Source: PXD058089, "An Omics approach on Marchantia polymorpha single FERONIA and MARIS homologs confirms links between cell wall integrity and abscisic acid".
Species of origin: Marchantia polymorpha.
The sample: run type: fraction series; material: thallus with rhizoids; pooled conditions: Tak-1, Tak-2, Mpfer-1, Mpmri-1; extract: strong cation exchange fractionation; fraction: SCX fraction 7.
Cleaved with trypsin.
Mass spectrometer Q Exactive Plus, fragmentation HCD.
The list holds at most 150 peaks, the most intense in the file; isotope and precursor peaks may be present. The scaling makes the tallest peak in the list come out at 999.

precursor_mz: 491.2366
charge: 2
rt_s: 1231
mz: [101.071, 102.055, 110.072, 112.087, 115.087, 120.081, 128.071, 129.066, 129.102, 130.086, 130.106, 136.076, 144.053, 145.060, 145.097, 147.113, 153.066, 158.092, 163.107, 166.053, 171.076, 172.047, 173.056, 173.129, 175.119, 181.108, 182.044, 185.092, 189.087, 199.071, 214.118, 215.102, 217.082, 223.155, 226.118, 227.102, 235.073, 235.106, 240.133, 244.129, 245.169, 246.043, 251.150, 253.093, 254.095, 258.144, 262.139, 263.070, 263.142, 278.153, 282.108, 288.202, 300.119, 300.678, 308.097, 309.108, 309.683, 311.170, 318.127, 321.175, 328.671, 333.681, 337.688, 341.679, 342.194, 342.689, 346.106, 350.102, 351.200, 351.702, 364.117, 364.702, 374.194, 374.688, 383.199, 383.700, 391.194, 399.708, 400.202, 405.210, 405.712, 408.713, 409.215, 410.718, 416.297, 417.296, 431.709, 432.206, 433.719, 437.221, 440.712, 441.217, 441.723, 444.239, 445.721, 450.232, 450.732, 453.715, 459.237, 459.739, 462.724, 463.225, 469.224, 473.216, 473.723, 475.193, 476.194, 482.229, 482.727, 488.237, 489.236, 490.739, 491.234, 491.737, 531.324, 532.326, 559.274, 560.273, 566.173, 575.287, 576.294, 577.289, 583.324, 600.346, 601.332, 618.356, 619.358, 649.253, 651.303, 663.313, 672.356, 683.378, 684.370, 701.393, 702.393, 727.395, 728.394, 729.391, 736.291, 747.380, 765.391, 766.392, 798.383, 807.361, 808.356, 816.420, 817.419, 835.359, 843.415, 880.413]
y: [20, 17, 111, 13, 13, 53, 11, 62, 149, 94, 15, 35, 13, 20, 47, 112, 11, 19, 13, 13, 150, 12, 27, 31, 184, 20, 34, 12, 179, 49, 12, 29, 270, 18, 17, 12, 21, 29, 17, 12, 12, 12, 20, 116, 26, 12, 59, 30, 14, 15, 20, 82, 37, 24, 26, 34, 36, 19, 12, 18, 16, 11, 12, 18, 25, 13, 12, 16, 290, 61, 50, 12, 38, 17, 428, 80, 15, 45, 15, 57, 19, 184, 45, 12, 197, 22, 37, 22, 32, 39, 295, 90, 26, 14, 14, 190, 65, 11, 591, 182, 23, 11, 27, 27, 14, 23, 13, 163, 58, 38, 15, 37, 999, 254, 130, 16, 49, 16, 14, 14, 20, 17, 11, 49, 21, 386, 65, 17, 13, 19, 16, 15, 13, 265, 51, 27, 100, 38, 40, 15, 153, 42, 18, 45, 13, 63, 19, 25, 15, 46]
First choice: TDM[Oxidation]SDKLR [very strong]
PTMs: oxidation on M3
Chemical formula: C38H68N12O16S
Calculated mass: 980.4597 Da
Share of listed intensity explained: 68%
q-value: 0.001
Protein: Uncharacterized protein (MARPO_0112s0050, A0A2R6WC40)
Organism: Marchantia polymorpha
Order not shown by the fragments: none
Fragment ions:
* 112.087 = imm(R-NH3)
* 158.092 = y1-NH3
* 175.119 = y1
* 189.087 = a2
* 199.071 = b2-H2O
* 217.082 = b2
* 235.073 = int. M[Oxidation]S
* 244.129 = int. DK
* 263.070 = int. DM[Oxidation]
* 288.202 = y2
* 300.119 = b3-CH4SO
* 300.678 = y5-H2O(2+)
* 309.683 = y5(2+)
* 346.106 = b3-H2O
* 350.102 = int. DM[Oxidation]S
* 351.200 = y6-CH4SO(2+)
* 351.702 = y6-CH4SO(2+) M+1
* 364.117 = b3
* 374.194 = y6-H2O(2+)
* 374.688 = y6-NH3(2+)
* 383.199 = y6(2+)
* 383.700 = y6(2+) M+1
* 408.713 = y7-CH4SO(2+)
* 409.215 = y7-CH4SO(2+) M+1
* 416.297 = y3
* 431.709 = y7-H2O(2+)
* 440.712 = y7(2+)
* 441.217 = y7(2+) M+1
* 441.723 = y7(2+) M+2
* 459.237 = prec-CH4SO(2+)
* 459.739 = prec-CH4SO(2+) M+1
* 482.229 = prec-H2O(2+)
* 482.727 = prec-H2O(2+) M+1
* 491.234 = prec(2+)
* 491.737 = prec(2+) M+1
* 531.324 = y4
* 532.326 = y4 M+1
* 566.173 = b5
* 600.346 = y5-H2O
* 601.332 = y5-NH3
* 618.356 = y5
* 619.358 = y5 M+1
* 701.393 = y6-CH4SO
* 702.393 = y6-CH4SO M+1
* 747.380 = y6-H2O
* 765.391 = y6
* 766.392 = y6 M+1
* 807.361 = b7
* 816.420 = y7-CH4SO
* 817.419 = y7-CH4SO M+1
* 880.413 = y7